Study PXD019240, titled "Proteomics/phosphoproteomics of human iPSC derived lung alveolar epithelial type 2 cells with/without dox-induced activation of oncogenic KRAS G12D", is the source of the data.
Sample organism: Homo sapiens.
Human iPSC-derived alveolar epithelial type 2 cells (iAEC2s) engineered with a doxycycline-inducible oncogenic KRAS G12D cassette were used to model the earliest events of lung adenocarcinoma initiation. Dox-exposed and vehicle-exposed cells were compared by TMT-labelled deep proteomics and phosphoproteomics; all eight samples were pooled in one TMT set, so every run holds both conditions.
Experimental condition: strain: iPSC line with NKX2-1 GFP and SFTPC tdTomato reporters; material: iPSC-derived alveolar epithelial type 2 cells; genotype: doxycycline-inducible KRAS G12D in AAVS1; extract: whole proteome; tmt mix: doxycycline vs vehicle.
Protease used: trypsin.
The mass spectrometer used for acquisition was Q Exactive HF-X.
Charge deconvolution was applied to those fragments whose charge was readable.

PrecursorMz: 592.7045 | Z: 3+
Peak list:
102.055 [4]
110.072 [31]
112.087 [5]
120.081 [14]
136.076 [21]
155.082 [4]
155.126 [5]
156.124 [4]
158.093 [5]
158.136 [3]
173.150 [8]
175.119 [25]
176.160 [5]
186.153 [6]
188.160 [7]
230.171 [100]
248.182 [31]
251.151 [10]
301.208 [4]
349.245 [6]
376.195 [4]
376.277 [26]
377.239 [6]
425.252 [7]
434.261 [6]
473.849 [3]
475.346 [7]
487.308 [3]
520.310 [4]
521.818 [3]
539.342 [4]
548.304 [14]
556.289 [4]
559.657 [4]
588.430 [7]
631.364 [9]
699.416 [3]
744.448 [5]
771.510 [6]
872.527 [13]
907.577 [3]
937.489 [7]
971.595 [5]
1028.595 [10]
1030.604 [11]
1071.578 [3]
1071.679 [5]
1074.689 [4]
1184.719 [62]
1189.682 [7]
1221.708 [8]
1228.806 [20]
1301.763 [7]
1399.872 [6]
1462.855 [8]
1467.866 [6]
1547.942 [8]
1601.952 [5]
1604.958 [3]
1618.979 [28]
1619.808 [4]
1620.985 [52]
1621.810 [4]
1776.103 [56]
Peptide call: [TMT6plex]-FGNPGEK[TMT6plex]LVK[TMT6plex]
Reliability: very strong
Alternative assignments: nothing close
Modified residues: a TMT 6/10/11-plex tag on the N-terminus, a TMT 6/10/11-plex tag on K7 and a TMT 6/10/11-plex tag on K10
Molecular formula: C74[13C]12H141N16[15N]3O20
Intensity explained: 37%
Protein's organism: Homo sapiens
Precursor neutral mass: 1775.092 Da
Order taken from the database: P4-K7
Assignments: 376.277 (y1) | 475.346 (y2) | 588.430 (y3) | 1228.806 (y7) | 1399.872 (y9) | 377.239 (b1) | 434.261 (b2) | 548.304 (b3) | 1301.763 (b8) | 349.245 (a1) | 520.310 (a3) | 1776.103 (parent) | 102.055 (Imm-E) | 120.081 (Imm-F) | 230.171 (cleaved tag)